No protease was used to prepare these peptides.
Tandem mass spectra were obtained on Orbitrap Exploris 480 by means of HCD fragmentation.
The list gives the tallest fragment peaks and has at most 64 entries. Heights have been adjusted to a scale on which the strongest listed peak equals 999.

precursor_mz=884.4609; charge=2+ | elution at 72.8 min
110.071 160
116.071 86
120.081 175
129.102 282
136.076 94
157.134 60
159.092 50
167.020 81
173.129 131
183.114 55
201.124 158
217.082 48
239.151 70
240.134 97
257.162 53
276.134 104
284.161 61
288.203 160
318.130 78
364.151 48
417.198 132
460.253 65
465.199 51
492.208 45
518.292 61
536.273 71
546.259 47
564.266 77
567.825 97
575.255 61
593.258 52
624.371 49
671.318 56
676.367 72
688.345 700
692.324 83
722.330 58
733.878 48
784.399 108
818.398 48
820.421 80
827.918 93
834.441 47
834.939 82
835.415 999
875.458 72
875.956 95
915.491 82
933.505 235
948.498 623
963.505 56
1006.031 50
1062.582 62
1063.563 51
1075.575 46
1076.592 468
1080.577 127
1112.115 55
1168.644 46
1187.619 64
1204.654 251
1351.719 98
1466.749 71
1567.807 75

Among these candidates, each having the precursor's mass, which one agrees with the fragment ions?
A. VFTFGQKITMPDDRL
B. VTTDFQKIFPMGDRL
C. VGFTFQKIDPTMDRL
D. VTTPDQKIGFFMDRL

B, VTTDFQKIFPMGDRL. Matched fragment ions of the b and y series: 2 for A, 20 for B, 2 for C and 7 for D.

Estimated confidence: 99%
Fragment annotation:
y2	288.203
y4	460.253
y6	688.345
y7	835.415
y8	948.498
y9	1076.592
y10	1204.654
y11	1351.719
y11++	676.367
y12	1466.749
y12++	733.878
y13	1567.807
y13++	784.399
b2	201.124
b4	417.198
b5	564.266
b6	692.324
b7	820.421
b8	933.505
b9	1080.577
y6-NH3	671.318
y10-NH3	1187.619
b2-H2O	183.114
b3-H2O	284.161
b5-H2O	546.259
b8-H2O	915.491
a2	173.129
a5	536.273
precursor-H2O++	875.458
internal TD	217.082
internal QK	257.162
internal FQ	276.134
internal TTD	318.130
internal TDF	364.151
internal TTDF	465.199
internal TDFQ	492.208
imm F	120.081
precursor-H2O++ M+1	875.956